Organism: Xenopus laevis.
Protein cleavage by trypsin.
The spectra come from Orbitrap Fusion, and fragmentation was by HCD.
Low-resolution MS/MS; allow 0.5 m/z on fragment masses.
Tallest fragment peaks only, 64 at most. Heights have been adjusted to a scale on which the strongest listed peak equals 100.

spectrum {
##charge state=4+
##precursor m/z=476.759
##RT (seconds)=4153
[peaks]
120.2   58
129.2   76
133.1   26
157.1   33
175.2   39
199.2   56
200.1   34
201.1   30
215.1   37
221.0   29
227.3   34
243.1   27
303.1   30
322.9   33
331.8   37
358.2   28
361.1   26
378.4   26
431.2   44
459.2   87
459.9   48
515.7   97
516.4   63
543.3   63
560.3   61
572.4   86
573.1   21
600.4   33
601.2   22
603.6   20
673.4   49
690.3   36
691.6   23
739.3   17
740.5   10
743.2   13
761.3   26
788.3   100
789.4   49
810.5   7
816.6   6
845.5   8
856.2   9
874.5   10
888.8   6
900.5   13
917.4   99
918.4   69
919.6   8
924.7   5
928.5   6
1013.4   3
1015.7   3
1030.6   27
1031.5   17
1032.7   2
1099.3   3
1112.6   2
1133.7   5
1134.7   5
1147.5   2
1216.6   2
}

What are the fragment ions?
y1 175.2
y2 303.1
y3 431.2
y4 560.3
y5 673.4
y6 788.3
y7 917.4
y7^2 459.2
y8 1030.6
y8^2 515.7
y9^2 572.4
y12^2 739.3
b4^2 215.1
b5 543.3
b6 690.3
b7 761.3
b8 874.5
y7-NH3 900.5
y1-H2O or b3^2 157.1
imm. F 120.2
y6 13C 789.4
y7 13C 918.4
y8 13C 1031.5

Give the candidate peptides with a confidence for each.
AKLDDFALLEDLEKQR, probability 99%